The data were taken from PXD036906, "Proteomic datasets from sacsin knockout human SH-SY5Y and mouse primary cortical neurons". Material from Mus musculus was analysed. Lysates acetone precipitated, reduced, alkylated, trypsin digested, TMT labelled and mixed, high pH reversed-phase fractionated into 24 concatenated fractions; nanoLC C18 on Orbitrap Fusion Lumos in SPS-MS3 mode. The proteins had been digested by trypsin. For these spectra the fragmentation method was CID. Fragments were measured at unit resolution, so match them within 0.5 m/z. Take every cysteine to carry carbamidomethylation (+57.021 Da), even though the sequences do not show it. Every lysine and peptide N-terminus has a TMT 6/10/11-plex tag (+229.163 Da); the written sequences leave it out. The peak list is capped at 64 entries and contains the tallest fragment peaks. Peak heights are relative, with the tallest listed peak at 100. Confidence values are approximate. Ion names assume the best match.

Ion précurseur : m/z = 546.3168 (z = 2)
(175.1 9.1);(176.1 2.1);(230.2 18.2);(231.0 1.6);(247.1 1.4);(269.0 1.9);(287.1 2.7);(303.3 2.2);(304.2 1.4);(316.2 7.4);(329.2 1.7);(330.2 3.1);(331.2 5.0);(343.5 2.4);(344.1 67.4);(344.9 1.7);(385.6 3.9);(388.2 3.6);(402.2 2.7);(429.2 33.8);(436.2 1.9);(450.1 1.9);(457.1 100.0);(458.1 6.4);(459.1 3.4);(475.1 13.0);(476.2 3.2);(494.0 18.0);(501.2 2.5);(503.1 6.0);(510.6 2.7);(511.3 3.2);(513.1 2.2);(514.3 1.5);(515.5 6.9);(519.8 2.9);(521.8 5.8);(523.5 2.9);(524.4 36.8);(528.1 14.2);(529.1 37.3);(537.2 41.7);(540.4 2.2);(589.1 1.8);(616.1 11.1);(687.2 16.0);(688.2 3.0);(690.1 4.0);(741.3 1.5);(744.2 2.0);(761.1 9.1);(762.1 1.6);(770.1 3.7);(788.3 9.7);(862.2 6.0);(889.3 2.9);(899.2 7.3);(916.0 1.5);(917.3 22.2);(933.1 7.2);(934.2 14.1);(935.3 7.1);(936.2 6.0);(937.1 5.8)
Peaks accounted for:
761.1  y7
402.2  b2 +TA
503.1  b3 +T
616.1  b4 +L
687.2  b5 +A
788.3  b6 +T
917.3  b7 +E
899.2  b7-H2O
475.1  a3
889.3  a7
537.2  prec-H2O^2
688.2  b5 isotope
762.1  y7 isotope
Likeliest peptide: TATLATER
Chance of being right: 0.99
Molecular formula: C43[13C]4H83N12[15N]O16
Bonds covered: 7 of 7
Protein match: DNA-binding protein SATB1 (Satb1, Q60611)
Order taken from the database: none